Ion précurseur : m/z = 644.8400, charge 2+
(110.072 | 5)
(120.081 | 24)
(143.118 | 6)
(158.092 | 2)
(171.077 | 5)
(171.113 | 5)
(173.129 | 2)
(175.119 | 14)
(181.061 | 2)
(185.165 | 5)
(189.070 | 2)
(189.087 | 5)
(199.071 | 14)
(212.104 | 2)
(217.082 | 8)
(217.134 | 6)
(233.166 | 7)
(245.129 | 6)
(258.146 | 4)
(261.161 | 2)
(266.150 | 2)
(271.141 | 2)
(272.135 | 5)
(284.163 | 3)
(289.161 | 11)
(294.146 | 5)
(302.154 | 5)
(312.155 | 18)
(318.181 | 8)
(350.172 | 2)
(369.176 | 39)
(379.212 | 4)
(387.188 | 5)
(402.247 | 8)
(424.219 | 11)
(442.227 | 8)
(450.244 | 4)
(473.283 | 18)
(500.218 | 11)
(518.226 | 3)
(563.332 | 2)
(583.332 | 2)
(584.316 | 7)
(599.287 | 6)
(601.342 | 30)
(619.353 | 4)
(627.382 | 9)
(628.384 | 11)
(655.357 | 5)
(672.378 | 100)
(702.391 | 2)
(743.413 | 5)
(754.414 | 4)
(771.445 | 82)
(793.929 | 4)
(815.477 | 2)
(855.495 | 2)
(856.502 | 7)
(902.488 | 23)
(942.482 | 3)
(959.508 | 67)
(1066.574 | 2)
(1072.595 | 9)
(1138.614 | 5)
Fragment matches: 175.119 [y1 +R], 289.161 [y2 +N], 402.247 [y3 +L], 473.283 [y4 +A], 601.342 [y5 +Q], 672.378 [y6 +A], 771.445 [y7 +V], 902.488 [y8 +M], 959.508 [y9 +G], 1072.595 [y10 +L], 217.082 [b2 +ES], 387.188 [b4 +LG], 518.226 [b5 +M], 158.092 [y1-NH3], 272.135 [y2-NH3], 584.316 [y5-NH3], 655.357 [y6-NH3], 754.414 [y7-NH3], 942.482 [y9-NH3], 199.071 [b2-H2O], 312.155 [b3-H2O], 369.176 [b4-H2O], 500.218 [b5-H2O], 599.287 [b6-H2O], 189.087 [a2], 143.118 [int(LG-CO)], 171.113 [int(LG)], 189.070 [int(GM)], 258.146 [int(SLG)], 271.141 [int(AQA)], 302.154 [int(LGM)]
Proposed peptides:
1) ESLGMVAQALNR (almost certain)
Formula: C53H93N17O18S | Precursor mass error: +3.8 ppm | Matched intensity: 75%

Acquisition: The origin of the sample is Homo sapiens. Fragmentation by HCD.